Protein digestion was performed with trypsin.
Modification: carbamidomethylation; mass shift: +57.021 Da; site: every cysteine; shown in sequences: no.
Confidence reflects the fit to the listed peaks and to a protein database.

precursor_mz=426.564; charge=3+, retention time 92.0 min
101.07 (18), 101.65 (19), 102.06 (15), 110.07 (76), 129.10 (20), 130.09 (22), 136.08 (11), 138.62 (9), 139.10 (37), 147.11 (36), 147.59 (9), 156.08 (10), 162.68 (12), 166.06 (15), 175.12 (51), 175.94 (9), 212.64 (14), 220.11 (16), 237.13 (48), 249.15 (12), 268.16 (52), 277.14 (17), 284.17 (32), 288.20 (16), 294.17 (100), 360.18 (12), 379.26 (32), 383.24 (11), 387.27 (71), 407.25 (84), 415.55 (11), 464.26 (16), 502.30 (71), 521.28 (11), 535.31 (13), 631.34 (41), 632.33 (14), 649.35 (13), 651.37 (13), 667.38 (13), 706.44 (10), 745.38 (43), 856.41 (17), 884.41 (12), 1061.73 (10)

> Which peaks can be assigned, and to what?
110.07 -> imm(H); 237.13 -> b2+; 147.11 -> y1+; 284.17 -> y2+; 130.09 -> y1-NH3+; 129.10 -> y1-H2O+; 464.26 -> b5+; 383.24 -> y3+; 521.28 -> y10++

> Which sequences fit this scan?
VHGGIM(+15.99)GNIVHK (confidence 99%)

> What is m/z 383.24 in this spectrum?
Peak at m/z 383.24, assigned y3+: the last 3 residues (VHK), charge 1+.

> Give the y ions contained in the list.
y1, y2, y3 and y10.